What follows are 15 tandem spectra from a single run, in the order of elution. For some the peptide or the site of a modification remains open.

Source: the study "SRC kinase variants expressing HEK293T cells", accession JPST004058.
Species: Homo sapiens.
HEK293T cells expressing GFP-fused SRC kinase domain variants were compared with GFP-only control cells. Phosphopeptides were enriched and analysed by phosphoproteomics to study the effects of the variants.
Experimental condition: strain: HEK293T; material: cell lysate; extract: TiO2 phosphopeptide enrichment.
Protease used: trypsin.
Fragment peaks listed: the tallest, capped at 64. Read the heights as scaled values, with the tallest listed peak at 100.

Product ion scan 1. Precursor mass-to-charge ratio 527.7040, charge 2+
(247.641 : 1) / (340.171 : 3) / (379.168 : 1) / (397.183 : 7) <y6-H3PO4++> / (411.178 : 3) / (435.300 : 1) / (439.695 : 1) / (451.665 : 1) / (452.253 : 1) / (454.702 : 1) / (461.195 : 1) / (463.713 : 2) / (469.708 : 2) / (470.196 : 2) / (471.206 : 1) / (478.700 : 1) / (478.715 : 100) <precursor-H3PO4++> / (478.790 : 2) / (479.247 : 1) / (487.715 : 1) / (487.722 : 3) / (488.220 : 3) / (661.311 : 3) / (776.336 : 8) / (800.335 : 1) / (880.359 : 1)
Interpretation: YDS(ph)DRYR, probability 55%

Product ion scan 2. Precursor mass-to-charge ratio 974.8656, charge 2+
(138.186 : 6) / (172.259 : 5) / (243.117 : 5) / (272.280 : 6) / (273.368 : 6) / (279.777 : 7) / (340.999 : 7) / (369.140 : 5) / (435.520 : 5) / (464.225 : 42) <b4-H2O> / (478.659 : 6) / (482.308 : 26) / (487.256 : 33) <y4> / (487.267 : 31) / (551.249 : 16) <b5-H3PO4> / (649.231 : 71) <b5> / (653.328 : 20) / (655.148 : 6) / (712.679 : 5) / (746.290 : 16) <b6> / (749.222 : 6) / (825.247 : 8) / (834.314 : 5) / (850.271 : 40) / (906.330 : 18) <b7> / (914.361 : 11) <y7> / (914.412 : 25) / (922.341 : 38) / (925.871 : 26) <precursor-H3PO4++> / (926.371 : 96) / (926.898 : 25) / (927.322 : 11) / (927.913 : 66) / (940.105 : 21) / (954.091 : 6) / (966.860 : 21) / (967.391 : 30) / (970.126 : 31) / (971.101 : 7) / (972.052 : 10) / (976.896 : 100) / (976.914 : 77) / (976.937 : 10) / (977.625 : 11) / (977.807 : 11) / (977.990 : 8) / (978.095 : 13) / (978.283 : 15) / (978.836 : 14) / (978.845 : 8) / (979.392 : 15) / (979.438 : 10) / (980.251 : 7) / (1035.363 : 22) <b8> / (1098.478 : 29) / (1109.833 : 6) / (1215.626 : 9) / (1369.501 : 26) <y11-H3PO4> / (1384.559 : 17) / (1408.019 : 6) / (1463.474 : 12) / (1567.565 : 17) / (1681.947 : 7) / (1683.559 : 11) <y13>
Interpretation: HKSES(ph)PC(cam)ES(ph)PYPNEK, probability 50%; or HKSES(ph)PC(cam)ESPY(ph)PNEK, probability 30%; or HKS(ph)ESPC(cam)ES(ph)PYPNEK, probability 10%; or HKS(ph)ESPC(cam)ESPY(ph)PNEK, probability 5%
Source protein: THO complex subunit 2 (THOC2, Q8NI27); Location: 1512-1526

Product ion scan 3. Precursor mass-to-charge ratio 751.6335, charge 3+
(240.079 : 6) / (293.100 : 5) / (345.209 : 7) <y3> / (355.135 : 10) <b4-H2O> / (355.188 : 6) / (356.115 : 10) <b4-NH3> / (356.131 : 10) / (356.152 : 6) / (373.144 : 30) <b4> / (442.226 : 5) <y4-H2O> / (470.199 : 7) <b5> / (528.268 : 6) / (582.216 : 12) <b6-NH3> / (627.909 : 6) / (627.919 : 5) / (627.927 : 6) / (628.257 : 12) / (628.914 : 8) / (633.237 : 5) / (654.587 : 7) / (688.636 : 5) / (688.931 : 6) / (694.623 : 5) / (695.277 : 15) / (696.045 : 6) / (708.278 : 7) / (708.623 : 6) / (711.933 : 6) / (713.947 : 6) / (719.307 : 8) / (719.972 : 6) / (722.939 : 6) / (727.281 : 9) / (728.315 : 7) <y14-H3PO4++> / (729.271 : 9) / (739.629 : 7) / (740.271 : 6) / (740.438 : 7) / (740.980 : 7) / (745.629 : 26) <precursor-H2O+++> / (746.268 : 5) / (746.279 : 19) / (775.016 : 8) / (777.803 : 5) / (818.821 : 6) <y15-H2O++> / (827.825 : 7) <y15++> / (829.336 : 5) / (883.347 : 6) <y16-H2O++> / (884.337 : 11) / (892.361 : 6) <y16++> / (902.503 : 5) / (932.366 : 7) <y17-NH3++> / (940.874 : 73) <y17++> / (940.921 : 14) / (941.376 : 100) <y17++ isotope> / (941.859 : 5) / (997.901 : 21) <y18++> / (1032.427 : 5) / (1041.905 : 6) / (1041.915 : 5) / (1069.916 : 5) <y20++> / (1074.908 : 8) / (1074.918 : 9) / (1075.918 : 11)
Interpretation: NGSNPETTTSGGC(cam)HS(ph)PEDTPK, probability 70%; or NGSNPETTTSGGC(cam)HSPEDT(ph)PK, probability 10%
Source protein: Golgin subfamily A member 2 (GOLGA2, Q08379); Location: 52-72

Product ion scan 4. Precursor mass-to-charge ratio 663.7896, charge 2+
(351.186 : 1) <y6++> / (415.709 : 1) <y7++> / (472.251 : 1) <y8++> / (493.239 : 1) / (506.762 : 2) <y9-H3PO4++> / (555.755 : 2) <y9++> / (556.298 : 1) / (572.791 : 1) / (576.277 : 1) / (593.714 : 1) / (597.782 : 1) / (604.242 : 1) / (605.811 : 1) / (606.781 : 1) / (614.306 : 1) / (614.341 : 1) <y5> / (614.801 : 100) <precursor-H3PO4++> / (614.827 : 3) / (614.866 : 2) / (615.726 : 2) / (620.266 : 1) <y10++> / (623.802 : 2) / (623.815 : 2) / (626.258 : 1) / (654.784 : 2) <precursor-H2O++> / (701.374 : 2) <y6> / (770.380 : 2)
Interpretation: SES(ph)LESPRGER, probability 98%
Error: +2.5 ppm; Source protein: Rho guanine nucleotide exchange factor 2 (ARHGEF2, Q92974); Location: 643-653

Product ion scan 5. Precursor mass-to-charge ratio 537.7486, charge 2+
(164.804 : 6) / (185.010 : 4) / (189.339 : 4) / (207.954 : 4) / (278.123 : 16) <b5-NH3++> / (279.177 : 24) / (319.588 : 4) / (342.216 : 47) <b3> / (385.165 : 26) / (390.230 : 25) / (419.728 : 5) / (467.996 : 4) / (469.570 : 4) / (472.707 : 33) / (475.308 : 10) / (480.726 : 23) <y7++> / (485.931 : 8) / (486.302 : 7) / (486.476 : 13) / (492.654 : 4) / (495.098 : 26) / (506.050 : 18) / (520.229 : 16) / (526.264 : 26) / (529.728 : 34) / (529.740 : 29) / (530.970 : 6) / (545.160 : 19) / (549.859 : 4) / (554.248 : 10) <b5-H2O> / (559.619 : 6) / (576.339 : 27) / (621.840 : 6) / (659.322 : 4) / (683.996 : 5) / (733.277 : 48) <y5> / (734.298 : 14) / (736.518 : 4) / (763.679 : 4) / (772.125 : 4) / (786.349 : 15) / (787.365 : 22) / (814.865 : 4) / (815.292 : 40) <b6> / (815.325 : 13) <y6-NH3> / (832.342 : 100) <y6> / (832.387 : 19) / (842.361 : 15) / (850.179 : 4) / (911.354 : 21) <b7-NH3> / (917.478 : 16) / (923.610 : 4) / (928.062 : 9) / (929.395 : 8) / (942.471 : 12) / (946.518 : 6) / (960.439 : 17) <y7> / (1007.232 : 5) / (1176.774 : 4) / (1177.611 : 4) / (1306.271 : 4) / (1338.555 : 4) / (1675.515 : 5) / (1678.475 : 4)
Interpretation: NKVDDY(ph)IK, probability 95%
Error: +3.0 ppm; Source protein: NEDD8-conjugating enzyme UBE2F (UBE2F, Q969M7); Location: 174-181

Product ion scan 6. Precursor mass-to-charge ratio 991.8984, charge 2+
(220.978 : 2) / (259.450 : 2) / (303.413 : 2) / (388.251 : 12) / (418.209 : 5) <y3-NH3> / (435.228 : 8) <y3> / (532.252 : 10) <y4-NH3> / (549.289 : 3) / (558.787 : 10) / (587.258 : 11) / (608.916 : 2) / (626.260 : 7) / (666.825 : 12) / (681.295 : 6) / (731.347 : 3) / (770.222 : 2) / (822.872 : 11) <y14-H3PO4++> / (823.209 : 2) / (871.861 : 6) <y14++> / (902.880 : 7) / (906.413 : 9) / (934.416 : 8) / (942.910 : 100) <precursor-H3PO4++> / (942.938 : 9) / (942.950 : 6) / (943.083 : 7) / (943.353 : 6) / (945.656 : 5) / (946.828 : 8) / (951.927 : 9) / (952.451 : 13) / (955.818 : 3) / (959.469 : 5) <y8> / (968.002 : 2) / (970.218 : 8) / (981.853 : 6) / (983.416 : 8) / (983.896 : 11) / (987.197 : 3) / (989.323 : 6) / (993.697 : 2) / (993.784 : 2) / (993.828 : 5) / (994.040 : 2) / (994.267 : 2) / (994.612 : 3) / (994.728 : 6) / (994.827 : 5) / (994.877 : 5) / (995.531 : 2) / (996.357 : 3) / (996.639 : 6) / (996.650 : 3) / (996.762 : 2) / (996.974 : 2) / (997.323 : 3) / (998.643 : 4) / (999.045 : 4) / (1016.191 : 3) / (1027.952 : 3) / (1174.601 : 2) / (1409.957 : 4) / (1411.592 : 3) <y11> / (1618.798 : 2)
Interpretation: (pyro)-QESDEES(ph)RPQNANYPR, probability 45%; or (pyro)-QES(ph)DEESRPQNANYPR, probability 45%
Source protein: Transcription intermediary factor 1-alpha (TRIM24, O15164); Location: 742-757

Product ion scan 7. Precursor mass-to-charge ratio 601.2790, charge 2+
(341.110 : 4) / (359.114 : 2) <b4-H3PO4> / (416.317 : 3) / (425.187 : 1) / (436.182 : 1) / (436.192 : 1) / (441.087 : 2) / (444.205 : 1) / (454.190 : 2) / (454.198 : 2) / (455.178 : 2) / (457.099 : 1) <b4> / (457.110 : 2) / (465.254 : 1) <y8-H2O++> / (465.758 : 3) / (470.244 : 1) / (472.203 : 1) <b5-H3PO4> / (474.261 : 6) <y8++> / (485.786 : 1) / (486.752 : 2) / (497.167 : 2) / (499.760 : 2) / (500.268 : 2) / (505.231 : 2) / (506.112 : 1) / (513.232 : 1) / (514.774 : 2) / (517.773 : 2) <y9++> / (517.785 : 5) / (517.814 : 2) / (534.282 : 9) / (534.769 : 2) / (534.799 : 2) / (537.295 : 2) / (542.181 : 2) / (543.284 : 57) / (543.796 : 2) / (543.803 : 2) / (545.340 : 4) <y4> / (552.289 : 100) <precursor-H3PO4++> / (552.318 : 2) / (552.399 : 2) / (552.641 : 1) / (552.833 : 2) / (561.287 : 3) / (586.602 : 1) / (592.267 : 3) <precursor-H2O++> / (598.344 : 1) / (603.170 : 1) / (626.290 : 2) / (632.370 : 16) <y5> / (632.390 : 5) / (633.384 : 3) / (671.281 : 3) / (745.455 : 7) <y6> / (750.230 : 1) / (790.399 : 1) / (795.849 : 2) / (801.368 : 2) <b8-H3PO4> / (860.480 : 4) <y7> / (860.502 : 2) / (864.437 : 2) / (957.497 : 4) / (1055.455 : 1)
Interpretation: S(ph)SSDLSEIRK, probability 95%
Error: +3.9 ppm; Source protein: Sentrin-specific protease 7 (SENP7, Q9BQF6); Location: 24-33

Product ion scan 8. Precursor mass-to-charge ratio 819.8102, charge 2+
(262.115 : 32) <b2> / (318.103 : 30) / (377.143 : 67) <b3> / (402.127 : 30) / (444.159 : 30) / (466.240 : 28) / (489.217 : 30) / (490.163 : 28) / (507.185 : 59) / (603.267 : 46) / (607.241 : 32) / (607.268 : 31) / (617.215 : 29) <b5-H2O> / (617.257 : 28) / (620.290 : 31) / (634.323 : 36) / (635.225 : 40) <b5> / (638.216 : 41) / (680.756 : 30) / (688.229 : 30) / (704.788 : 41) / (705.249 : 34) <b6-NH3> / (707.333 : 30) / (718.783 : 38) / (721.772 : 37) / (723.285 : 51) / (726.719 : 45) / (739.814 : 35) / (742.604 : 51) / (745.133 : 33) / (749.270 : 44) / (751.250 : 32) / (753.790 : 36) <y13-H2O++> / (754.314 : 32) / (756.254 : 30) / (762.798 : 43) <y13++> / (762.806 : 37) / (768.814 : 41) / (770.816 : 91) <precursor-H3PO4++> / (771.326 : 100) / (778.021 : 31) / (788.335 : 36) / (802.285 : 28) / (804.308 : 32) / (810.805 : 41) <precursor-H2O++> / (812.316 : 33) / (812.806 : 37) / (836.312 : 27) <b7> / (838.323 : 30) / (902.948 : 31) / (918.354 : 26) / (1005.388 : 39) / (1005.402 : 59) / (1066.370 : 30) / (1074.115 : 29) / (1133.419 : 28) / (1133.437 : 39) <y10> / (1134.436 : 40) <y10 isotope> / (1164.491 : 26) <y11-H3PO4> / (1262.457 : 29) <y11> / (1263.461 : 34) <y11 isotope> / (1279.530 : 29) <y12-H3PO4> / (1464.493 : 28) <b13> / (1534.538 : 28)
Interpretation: NFDEESNAS(ph)MSTAR, probability 50%; or NFDEESNASMS(ph)TAR, probability 30%; or NFDEESNASMST(ph)AR, probability 10%
Source protein: Chromodomain-helicase-DNA-binding protein 7 (CHD7, Q9P2D1); Location: 2267-2280

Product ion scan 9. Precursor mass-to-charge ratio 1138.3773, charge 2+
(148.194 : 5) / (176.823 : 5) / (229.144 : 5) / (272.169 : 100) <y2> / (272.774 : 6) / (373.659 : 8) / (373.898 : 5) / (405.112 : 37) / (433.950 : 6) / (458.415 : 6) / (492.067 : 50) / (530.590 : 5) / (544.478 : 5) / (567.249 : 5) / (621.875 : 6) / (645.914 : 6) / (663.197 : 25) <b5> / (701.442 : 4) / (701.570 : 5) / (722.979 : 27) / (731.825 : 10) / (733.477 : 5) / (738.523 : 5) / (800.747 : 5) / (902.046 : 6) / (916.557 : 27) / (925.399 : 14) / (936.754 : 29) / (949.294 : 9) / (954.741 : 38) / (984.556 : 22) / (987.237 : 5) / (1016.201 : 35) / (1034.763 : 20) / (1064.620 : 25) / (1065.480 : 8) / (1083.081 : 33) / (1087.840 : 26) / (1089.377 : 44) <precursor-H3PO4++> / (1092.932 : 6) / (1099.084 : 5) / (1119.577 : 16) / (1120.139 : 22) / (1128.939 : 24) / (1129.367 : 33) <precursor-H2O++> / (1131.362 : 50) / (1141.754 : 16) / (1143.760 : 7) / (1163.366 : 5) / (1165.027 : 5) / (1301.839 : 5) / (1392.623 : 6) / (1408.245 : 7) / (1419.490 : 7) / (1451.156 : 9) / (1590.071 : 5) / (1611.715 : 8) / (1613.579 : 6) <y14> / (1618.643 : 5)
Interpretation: EEEC(cam)DSEGDGY(ph)GSDS(ph)NIPR, probability 25%; or EEEC(cam)DSEGDGY(ph)GS(ph)DSNIPR, probability 20%; or EEEC(cam)DSEGDGYGS(ph)DS(ph)NIPR, probability 5%

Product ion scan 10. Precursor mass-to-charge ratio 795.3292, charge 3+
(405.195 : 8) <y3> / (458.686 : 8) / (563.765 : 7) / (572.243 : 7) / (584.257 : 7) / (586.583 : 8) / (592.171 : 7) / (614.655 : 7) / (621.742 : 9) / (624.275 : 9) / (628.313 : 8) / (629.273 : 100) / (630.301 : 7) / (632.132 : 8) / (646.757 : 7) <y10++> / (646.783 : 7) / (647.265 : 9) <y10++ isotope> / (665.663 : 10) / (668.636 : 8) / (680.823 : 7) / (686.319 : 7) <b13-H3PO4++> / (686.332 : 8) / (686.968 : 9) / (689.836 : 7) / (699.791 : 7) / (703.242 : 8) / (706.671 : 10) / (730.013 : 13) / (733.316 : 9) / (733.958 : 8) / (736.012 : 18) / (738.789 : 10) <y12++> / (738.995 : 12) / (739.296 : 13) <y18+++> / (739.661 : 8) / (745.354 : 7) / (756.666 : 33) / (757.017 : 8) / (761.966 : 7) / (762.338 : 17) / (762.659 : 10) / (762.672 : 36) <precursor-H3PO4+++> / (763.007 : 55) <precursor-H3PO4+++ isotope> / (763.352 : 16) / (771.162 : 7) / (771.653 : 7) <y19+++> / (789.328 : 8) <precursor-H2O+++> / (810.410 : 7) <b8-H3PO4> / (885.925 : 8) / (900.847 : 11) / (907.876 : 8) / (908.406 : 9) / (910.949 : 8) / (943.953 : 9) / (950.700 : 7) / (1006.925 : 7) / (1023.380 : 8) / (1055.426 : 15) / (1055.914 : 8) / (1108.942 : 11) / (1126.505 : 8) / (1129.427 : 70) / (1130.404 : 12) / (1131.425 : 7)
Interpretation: APDSTLRS(ph)PSS(ph)PIHEEDEEK, probability 30%; or APDS(ph)TLRSPSS(ph)PIHEEDEEK, probability 15%; or APDST(ph)LRSPSS(ph)PIHEEDEEK, probability 5%

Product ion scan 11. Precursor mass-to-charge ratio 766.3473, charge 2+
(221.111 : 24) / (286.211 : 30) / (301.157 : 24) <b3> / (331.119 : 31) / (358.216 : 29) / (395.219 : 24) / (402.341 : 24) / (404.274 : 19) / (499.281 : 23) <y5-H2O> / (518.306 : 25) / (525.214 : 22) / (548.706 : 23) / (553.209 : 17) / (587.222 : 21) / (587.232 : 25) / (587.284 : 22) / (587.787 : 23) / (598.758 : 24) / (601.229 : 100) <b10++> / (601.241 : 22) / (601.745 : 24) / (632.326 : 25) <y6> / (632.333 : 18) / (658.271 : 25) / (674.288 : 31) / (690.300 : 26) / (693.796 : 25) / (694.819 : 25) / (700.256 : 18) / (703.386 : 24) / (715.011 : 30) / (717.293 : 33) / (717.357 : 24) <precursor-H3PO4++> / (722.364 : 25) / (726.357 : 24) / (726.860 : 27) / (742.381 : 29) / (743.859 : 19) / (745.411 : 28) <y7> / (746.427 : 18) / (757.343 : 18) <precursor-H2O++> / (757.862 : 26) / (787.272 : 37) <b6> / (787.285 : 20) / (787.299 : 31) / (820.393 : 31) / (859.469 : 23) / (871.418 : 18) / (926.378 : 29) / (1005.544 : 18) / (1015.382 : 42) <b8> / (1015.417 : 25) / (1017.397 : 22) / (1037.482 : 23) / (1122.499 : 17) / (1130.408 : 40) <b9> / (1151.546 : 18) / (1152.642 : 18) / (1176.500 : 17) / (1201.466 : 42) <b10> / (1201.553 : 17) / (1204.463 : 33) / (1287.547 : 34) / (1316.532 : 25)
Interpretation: SGRQY(ph)DIDDAIAK, probability 98%
Error: +5.5 ppm; Source protein: Plectin (PLEC, Q15149); Location: 4336-4348

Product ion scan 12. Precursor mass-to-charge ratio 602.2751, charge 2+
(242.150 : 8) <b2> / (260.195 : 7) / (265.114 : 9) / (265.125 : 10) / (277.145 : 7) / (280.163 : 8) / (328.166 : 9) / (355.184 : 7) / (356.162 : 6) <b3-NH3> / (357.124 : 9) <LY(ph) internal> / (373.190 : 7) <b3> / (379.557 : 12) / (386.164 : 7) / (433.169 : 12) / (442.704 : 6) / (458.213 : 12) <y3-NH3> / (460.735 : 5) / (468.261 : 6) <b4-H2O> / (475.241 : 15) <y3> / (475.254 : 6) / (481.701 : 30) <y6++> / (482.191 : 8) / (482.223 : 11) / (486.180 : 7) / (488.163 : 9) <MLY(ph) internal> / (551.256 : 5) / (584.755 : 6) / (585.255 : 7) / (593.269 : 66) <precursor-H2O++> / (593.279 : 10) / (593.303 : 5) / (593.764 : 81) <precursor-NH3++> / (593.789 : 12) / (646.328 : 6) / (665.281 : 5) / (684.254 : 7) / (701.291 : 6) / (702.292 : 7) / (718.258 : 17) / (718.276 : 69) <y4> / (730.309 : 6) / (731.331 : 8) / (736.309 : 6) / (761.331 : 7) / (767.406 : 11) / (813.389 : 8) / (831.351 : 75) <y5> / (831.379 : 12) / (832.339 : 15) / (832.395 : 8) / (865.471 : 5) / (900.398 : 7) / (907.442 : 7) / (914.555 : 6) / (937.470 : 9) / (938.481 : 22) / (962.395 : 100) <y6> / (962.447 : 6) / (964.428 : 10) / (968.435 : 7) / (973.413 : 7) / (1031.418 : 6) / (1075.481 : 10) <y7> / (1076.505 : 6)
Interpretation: QLMLY(ph)YHR, probability 98%
Error: +4.1 ppm; Source protein: Cilia- and flagella-associated protein 298 (CFAP298, P57076); Location: 241-248

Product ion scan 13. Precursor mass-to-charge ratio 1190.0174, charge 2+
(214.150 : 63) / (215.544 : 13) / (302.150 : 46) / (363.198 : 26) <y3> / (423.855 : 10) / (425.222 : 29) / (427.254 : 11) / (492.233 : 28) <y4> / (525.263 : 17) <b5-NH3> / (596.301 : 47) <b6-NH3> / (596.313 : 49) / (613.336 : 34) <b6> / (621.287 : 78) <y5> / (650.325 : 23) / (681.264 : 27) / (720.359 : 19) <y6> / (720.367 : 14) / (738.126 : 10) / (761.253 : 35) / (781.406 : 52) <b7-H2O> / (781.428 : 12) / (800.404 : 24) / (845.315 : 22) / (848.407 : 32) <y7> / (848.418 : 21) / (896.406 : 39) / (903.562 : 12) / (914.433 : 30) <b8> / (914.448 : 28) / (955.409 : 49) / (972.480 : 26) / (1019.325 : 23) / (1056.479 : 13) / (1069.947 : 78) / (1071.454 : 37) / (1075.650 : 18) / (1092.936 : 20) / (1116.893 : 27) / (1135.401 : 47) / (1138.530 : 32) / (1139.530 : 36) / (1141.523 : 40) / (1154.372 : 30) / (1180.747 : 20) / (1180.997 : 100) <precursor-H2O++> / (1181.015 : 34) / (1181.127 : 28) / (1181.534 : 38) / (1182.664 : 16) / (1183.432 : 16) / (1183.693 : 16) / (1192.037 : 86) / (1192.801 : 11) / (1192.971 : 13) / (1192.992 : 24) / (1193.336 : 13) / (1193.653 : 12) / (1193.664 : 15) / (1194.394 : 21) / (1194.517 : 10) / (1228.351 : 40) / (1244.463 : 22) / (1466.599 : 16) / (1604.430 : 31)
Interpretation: QITAQAWDGTTDY(ph)QVEETSR, probability 65%; or QITAQAWDGTT(ph)DYQVEETSR, probability 15%; or QITAQAWDGT(ph)TDYQVEETSR, probability 10%
Source protein: 17S U2 SnRNP complex component HTATSF1 (HTATSF1, O43719); Location: 341-360

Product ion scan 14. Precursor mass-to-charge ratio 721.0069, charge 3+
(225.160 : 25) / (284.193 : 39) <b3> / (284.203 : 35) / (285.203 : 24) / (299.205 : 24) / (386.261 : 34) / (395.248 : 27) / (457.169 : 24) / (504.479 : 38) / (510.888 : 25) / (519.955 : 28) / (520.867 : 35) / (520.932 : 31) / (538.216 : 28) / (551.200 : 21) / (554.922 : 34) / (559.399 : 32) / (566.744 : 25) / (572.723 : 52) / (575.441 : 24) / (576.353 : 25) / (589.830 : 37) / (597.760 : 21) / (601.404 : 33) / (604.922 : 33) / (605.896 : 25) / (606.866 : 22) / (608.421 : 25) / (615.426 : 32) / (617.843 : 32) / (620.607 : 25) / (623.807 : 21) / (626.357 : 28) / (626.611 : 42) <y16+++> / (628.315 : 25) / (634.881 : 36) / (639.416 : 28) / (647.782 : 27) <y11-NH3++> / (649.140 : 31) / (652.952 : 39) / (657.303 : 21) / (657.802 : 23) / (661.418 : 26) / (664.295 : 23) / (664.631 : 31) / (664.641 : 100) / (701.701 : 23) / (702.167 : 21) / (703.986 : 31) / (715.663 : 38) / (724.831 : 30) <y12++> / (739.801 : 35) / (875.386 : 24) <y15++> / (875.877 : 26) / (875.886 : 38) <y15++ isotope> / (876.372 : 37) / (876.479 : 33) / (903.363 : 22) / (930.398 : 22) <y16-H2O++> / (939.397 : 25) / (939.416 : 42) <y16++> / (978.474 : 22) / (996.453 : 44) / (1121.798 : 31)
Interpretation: GLLQDDAHPTLVTY(ph)ADHSK, probability 50%; or GLLQDDAHPTLVTYADHS(ph)K, probability 5%

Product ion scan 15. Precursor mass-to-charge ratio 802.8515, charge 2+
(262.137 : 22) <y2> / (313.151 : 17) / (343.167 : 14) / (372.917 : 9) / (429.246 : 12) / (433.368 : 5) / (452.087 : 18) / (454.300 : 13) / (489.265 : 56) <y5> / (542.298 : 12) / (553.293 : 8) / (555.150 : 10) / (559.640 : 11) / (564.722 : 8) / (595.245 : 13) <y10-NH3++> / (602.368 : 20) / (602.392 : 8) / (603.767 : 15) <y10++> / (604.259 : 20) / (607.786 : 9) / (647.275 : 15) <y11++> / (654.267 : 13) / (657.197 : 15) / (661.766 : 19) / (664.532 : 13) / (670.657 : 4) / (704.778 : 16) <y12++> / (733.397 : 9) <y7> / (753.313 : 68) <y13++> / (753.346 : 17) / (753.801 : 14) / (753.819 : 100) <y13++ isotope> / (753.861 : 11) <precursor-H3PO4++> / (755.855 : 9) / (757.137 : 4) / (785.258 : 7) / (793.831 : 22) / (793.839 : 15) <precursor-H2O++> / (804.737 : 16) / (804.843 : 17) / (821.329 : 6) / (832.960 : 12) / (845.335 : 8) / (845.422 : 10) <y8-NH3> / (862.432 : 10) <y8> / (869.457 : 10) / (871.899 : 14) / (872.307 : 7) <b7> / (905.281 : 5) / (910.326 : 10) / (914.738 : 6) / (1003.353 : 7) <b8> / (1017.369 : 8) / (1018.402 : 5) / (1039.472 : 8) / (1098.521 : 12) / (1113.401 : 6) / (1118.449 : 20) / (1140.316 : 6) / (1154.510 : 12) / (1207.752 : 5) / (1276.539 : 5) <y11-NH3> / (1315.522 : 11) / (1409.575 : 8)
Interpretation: VPDSTY(ph)EMIGGLDK, probability 70%; or VPDST(ph)YEMIGGLDK, probability 15%; or VPDS(ph)TYEMIGGLDK, probability 10%
Source protein: 26S proteasome regulatory subunit 8 (PSMC5, P62195); Location: 143-156